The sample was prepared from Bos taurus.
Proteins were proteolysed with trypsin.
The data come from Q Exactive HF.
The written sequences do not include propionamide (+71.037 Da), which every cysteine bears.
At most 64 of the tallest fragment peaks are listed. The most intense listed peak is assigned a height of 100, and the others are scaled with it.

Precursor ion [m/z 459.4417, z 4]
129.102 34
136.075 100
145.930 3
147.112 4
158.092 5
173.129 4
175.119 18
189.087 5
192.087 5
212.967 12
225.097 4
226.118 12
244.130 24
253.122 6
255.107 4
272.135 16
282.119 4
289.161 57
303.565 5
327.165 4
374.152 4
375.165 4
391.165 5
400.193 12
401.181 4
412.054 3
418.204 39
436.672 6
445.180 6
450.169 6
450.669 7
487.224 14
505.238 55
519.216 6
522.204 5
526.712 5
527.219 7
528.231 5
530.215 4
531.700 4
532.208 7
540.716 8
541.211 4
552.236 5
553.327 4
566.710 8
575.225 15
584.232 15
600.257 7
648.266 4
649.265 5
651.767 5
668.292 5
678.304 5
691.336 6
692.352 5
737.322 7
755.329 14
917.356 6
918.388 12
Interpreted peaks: 136.075 -> imm. Y, 289.161 -> y2, 505.238 -> y4, 418.204 -> y3, 244.130 -> b2, 175.119 -> y1, 272.135 -> y2-NH3, 584.232 -> b10 2+, 575.225 -> b10-H2O 2+, 755.329 -> y6, 487.224 -> y4-H2O, 918.388 -> y7, 400.193 -> y3-H2O, 226.118 -> b2-H2O, 540.716 -> b9 2+, 600.257 -> y10 2+, 737.322 -> y6-H2O, 450.669 -> b8-NH3 2+, 532.208 -> b9-NH3 2+, 253.122 -> y4 2+, 445.180 -> internal-GSHY, 917.356 -> b8, 519.216 -> y8-H2O 2+, 528.231 -> y8 2+, 668.292 -> y5, 158.092 -> y1-NH3, 522.204 -> b4, 391.165 -> b3, 327.165 -> b3-CH4SO, 401.181 -> y3-NH3, 648.266 -> y11-H2O 2+, 282.119 -> internal-GSH, 225.097 -> internal-SH, 531.700 -> b9-H2O 2+
Best match: DKM[Oxidation]MNGSHYSYSENR [70%]; or DKMM[Oxidation]NGSHYSYSENR [30%]
Same sequence; the site is what is uncertain.
Protein: Parkinson disease protein 7 homolog (PARK7, Q5E946) | Neutral mass: 1833.738 Da